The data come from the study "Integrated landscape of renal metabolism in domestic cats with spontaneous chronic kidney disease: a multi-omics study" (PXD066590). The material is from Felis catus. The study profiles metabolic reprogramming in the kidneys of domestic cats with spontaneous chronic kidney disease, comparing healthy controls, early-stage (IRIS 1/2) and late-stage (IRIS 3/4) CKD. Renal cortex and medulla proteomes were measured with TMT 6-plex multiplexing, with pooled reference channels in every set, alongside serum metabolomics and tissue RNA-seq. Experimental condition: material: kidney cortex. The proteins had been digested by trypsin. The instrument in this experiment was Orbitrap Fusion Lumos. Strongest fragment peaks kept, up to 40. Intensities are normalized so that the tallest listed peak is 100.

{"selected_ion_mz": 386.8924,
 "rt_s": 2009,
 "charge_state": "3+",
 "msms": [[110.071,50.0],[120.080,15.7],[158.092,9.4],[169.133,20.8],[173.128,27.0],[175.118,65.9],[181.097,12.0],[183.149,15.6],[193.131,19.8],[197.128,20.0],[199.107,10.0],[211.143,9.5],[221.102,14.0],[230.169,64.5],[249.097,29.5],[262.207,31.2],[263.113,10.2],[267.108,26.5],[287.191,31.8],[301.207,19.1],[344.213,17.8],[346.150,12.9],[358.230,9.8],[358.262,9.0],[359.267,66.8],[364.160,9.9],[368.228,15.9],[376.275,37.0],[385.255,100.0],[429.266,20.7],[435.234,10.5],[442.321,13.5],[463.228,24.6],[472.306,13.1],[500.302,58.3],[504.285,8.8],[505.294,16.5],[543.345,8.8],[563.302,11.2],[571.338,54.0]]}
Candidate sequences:
#1 EHPVPTLPLR (confident, 98%)
Mods: none; Elemental formula: C53H87N15O14; Theoretical neutral mass: 1157.6557 Da; Precursor mass error: -0.3 ppm; Intensity explained: 37%; Species: Felis catus; Precursor neutral mass: 1157.655 Da; Order taken from the database: E1-H2, P5-L7, P8-L9
Peaks accounted for:
110.071 → H immonium
158.092 → y1-NH3+
175.118 → y1+
193.131 → y3++
249.097 → b2-H2O+
267.108 → b2+
346.150 → b3-H2O+
364.160 → b3+
368.228 → y3-NH3+
385.255 → y3+
435.234 → a4+
463.228 → b4+